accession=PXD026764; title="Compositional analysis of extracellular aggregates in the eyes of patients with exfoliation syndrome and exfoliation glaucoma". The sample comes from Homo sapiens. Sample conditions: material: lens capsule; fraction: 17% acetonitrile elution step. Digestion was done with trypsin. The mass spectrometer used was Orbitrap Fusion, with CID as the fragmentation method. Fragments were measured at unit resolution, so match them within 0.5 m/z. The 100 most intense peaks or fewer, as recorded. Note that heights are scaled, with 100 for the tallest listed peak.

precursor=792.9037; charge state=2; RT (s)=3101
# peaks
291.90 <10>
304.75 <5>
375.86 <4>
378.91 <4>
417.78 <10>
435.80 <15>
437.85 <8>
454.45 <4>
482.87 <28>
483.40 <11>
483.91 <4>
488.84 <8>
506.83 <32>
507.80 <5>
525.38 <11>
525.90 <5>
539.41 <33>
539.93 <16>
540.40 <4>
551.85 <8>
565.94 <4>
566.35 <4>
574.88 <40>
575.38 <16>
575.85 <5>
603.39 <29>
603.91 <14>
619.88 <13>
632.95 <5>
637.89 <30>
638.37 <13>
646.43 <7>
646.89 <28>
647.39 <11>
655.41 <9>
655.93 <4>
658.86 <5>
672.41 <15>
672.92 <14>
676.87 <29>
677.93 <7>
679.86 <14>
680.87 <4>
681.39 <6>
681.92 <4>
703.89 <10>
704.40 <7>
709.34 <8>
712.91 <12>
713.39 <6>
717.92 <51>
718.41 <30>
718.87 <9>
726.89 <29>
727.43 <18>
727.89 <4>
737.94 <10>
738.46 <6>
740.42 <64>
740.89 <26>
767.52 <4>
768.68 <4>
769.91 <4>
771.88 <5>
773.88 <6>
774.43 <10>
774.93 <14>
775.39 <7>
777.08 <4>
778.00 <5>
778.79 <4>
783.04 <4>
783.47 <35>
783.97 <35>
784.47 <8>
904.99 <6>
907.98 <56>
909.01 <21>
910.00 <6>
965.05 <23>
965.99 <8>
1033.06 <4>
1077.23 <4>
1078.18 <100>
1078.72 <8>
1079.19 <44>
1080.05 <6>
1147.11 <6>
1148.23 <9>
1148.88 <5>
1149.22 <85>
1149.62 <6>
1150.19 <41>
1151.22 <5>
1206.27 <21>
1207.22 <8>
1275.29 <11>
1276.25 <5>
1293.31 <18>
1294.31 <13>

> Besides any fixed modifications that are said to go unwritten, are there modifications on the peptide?
Yes. To report: a TMT 6/10/11-plex tag on the N-terminus and carbamidomethylation on C12.

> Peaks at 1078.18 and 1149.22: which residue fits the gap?
The residue matching the gap of 71.04 is alanine (A), residue mass 71.04.

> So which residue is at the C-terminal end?
That is leucine or isoleucine (L/I).

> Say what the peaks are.
291.90 is y2, 378.91 is y3, 435.80 is y4, 506.83 is y5, 619.88 is y6, 676.87 is y7, 904.99 is y9, 1033.06 is y10, 1147.11 is y11, 437.85 is b2, 551.85 is b3, 907.98 is b6, 965.05 is b7, 482.87 is b7 2+, 1078.18 is b8, 539.41 is b8 2+, 1149.22 is b9, 574.88 is b9 2+, 1206.27 is b10, 1293.31 is b11, 417.78 is y4-H2O, 488.84 is y5-H2O, 777.08 is b5-H2O, 778.00 is b5-NH3, 1275.29 is b11-H2O, 783.97 is parent-H2O 2+, 507.80 is y5 isotope, 677.93 is y7 isotope, 909.01 is b6 isotope, 965.99 is b7 isotope, 1207.22 is b10 isotope, 1294.31 is b11 isotope

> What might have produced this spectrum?
(tmt)-AHNQDLGLAGSC(cam)L - near certain

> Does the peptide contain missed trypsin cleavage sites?
No missed sites.

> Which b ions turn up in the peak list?
b2, b3, b6, b7, b8, b9, b10 and b11.

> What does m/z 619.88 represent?
That peak, m/z 619.88, is y6: the last 6 residues (LAGSCL), charge 1+.

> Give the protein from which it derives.
Collagen alpha-2(IV) chain (COL4A2, P08572), residues 1526 to 1538; the same sequence is also encoded elsewhere (other genes: 1).